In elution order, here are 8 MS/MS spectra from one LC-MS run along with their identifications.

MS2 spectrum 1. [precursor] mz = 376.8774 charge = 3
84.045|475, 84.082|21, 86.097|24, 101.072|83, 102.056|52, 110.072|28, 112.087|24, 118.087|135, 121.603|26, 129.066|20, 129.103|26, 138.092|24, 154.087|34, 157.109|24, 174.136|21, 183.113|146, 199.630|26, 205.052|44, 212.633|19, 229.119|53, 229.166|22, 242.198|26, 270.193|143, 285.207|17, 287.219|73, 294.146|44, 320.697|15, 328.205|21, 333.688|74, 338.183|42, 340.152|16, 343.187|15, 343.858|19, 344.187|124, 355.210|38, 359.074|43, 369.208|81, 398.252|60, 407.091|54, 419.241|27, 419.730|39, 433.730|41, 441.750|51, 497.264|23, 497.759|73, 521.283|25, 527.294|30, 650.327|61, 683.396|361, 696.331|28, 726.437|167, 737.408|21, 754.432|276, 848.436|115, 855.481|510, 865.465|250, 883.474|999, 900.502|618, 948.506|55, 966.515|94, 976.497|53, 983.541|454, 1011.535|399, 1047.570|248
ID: RLQERAEQV
Conf.: 99%
Close rivals: nothing close
What each peak is:
  118.087 y1
  270.193 b2
  398.252 b3
  199.630 b3 2+
  527.294 b4
  683.396 b5
  754.432 b6
  883.474 b7
  1011.535 b8
  229.119 y2-NH3
  333.688 b5-NH3 2+
  737.408 b6-NH3
  369.208 b6-NH3 2+
  865.465 b7-H2O
  433.730 b7-NH3 2+
  497.264 b8-H2O 2+
  497.759 b8-NH3 2+
  242.198 a2
  726.437 a6
  855.481 a7
  983.541 a8
  84.045 immonium E-H2O
  86.097 immonium L/I
  101.072 immonium Q
  102.056 immonium E
  112.087 immonium R-NH3

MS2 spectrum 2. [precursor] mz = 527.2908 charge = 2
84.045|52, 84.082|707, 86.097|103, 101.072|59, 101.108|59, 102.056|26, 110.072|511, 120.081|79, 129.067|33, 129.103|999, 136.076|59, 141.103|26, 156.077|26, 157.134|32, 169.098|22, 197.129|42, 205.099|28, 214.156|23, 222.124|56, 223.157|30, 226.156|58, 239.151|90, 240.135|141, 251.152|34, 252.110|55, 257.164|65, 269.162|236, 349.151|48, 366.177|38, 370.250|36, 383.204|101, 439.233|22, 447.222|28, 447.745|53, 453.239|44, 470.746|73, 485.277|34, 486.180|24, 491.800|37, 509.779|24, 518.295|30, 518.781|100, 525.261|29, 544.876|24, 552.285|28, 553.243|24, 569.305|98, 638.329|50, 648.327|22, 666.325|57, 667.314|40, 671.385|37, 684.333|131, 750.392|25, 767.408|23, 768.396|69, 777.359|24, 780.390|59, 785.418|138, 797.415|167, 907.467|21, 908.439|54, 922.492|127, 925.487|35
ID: KQIDSVNHI
Conf.: 99%
Close rivals: nothing close
What each peak is:
  269.162 y2
  383.204 y3
  569.305 y5
  684.333 y6
  797.415 y7
  925.487 y8
  257.164 b2
  370.250 b3
  485.277 b4
  671.385 b6
  785.418 b7
  922.492 b8
  251.152 y2-H2O
  366.177 y3-NH3
  552.285 y5-NH3
  666.325 y6-H2O
  667.314 y6-NH3
  780.390 y7-NH3
  907.467 y8-H2O
  908.439 y8-NH3
  239.151 b2-H2O
  240.135 b2-NH3
  767.408 b7-H2O
  768.396 b7-NH3
  453.239 b8-NH3 2+
  101.108 a1
  518.295 parent-H2O 2+
  518.781 parent-NH3 2+
  252.110 internal NH
  84.045 immonium Q-NH3
  84.082 immonium K-NH3
  86.097 immonium L/I
  101.072 immonium Q
  110.072 immonium H

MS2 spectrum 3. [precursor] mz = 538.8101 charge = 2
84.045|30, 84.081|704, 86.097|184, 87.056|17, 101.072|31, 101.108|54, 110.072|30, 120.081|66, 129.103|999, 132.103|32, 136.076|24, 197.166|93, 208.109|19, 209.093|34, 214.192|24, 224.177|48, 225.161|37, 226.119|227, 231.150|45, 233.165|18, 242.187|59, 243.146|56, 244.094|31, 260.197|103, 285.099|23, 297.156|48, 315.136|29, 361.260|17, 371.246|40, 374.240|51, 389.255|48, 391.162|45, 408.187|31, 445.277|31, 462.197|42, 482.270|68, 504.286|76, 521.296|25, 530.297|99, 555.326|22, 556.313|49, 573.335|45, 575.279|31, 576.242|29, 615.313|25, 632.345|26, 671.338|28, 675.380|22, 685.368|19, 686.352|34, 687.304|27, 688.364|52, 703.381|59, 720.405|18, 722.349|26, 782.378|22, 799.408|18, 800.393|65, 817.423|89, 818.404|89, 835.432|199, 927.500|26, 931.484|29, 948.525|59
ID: KLFDQANKL
Conf.: 99%
Close rivals: nothing close
What each peak is:
  132.103 y1
  260.197 y2
  374.240 y3
  445.277 y4
  573.335 y5
  688.364 y6
  835.432 y7
  948.525 y8
  242.187 b2
  389.255 b3
  504.286 b4
  632.345 b5
  703.381 b6
  817.423 b7
  556.313 y5-NH3
  671.338 y6-NH3
  818.404 y7-NH3
  931.484 y8-NH3
  224.177 b2-H2O
  225.161 b2-NH3
  371.246 b3-H2O
  615.313 b5-NH3
  685.368 b6-H2O
  686.352 b6-NH3
  799.408 b7-H2O
  800.393 b7-NH3
  927.500 b8-H2O
  101.108 a1
  214.192 a2
  361.260 a3
  675.380 a6
  530.297 parent-NH3 2+
  391.162 internal FDQ
  462.197 internal FDQA
  84.045 immonium Q-NH3
  84.081 immonium K-NH3
  86.097 immonium L/I
  87.056 immonium N
  101.072 immonium Q
  120.081 immonium F

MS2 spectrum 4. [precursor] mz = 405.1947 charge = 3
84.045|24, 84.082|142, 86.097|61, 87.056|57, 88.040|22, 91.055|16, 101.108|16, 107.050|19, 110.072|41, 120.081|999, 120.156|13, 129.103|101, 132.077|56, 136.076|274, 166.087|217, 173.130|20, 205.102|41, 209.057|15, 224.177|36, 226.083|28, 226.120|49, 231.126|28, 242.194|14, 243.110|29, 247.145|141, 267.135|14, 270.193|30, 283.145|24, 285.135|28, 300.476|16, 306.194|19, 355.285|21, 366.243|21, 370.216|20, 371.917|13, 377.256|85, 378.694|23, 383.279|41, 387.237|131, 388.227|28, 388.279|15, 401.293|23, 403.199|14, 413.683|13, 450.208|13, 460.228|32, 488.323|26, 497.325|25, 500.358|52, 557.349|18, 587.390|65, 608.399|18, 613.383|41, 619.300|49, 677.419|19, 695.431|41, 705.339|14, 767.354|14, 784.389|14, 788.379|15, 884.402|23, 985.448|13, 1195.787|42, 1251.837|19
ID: NQEKHFYTF
Conf.: 90%
Close rivals: nothing close
What each peak is:
  166.087 y1
  267.135 y2
  243.110 b2
  784.389 b6
  226.083 b2-NH3
  619.300 b5-H2O
  767.354 b6-NH3
  87.056 a1
  285.135 internal HF
  84.045 immonium E-H2O
  84.082 immonium K-NH3
  101.108 immonium K
  110.072 immonium H
  120.081 immonium F
  136.076 immonium Y

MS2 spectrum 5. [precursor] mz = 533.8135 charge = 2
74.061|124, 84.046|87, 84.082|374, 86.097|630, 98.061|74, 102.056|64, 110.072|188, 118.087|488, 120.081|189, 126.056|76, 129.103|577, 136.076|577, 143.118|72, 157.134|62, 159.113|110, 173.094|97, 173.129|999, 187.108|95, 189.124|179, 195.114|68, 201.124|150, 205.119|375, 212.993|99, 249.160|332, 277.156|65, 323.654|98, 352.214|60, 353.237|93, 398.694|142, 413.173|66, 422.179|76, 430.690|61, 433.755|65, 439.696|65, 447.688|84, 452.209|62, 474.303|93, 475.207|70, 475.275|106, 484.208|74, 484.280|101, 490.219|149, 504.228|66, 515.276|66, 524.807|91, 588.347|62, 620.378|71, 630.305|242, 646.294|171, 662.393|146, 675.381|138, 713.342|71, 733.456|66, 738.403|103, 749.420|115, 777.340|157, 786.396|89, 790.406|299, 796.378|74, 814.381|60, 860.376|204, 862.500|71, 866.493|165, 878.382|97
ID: SLKKYLESV
Conf.: 99%
Close rivals: nothing close
What each peak is:
  118.087 y1
  205.119 y2
  738.403 y6
  866.493 y7
  433.755 y7 2+
  201.124 b2
  620.378 b5
  733.456 b6
  862.500 b7
  475.275 b8 2+
  187.108 y2-H2O
  173.129 a2
  524.807 parent-H2O 2+
  84.046 immonium E-H2O
  84.082 immonium K-NH3
  86.097 immonium L/I
  102.056 immonium E
  136.076 immonium Y

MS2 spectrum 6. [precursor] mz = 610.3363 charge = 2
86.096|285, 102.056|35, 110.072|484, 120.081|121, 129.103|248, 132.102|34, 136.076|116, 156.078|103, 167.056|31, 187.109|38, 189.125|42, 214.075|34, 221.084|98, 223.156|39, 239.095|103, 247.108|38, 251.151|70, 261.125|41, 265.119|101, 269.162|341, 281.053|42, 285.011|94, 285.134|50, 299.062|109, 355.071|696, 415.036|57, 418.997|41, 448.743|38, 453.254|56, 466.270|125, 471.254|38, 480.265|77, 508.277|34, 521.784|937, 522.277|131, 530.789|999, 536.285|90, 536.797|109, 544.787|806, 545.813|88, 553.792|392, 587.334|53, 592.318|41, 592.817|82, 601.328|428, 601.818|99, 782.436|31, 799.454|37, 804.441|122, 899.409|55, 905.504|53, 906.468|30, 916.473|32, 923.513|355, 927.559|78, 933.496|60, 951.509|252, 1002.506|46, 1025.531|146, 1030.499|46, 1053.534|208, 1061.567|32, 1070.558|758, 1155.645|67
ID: EYKRLNFHL
Conf.: 99%
Close rivals: nothing close
What each peak is:
  132.102 y1
  269.162 y2
  799.454 y6
  927.559 y7
  545.813 y8 2+
  804.441 b6
  951.509 b7
  544.787 b8 2+
  251.151 y2-H2O
  782.436 y6-NH3
  933.496 b7-H2O
  1070.558 b8-H2O
  102.056 a1
  265.119 a2
  923.513 a7
  601.328 parent-H2O 2+
  601.818 parent-NH3 2+
  285.134 internal FH
  86.096 immonium L/I
  110.072 immonium H
  120.081 immonium F
  136.076 immonium Y

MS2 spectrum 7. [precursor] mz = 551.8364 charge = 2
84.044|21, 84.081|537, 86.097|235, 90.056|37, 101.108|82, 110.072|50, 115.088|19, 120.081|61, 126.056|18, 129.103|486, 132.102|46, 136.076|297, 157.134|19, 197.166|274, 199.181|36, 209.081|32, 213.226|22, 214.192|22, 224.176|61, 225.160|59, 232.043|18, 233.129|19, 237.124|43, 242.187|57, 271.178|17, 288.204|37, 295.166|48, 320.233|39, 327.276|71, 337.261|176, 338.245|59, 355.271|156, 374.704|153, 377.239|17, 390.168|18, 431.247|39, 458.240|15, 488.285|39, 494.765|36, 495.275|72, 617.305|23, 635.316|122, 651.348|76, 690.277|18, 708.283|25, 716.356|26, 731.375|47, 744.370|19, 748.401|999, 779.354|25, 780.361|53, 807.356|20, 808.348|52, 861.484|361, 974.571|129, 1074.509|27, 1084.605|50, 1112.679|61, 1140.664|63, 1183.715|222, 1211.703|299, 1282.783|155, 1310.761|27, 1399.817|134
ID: KLLPYAERL
Conf.: 99%
Close rivals: nothing close
What each peak is:
  132.102 y1
  288.204 y2
  488.285 y4
  651.348 y5
  748.401 y6
  374.704 y6 2+
  861.484 y7
  431.247 y7 2+
  974.571 y8
  242.187 b2
  355.271 b3
  271.178 y2-NH3
  731.375 y6-NH3
  224.176 b2-H2O
  225.160 b2-NH3
  337.261 b3-H2O
  338.245 b3-NH3
  101.108 a1
  214.192 a2
  327.276 a3
  617.305 internal PYAER
  84.044 immonium E-H2O
  84.081 immonium K-NH3
  86.097 immonium L/I
  136.076 immonium Y

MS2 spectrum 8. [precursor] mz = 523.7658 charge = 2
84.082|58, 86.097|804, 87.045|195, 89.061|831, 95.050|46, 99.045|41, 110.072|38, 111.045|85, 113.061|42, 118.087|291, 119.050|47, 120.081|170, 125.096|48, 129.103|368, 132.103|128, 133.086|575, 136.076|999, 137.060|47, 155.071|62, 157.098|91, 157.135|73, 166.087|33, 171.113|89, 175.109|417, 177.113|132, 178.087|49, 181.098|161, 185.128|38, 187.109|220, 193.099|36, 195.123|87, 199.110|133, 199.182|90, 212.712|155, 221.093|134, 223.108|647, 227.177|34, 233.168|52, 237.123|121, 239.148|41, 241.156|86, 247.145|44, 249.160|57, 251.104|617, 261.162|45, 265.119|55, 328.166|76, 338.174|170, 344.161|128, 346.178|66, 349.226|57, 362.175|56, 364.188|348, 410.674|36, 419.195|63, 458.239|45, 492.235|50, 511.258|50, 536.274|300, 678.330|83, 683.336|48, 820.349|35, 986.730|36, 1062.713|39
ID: SYIFPTYGV
Conf.: 99%
Close rivals: nothing close
What each peak is:
  118.087 y1
  175.109 y2
  338.174 y3
  536.274 y5
  251.104 b2
  364.188 b3
  511.258 b4
  157.098 y2-H2O
  346.178 b3-H2O
  223.108 a2
  171.113 internal PT-CO
  181.098 internal PT-H2O
  193.099 internal YG-CO
  199.110 internal PT
  221.093 internal YG
  233.168 internal IF-CO
  237.123 internal TY-CO
  261.162 internal IF
  265.119 internal TY
  344.161 internal PTY-H2O
  362.175 internal PTY
  419.195 internal PTYG
  86.097 immonium L/I
  120.081 immonium F
  136.076 immonium Y

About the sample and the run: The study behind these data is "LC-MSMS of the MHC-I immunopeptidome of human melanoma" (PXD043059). Sample organism: Homo sapiens. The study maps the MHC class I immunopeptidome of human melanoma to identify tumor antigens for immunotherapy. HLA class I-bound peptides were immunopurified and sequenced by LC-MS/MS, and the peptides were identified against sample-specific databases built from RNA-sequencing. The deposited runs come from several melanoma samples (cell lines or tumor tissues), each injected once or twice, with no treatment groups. The peptides went into the measurement without being digested by a protease. Data were collected on orbitrap.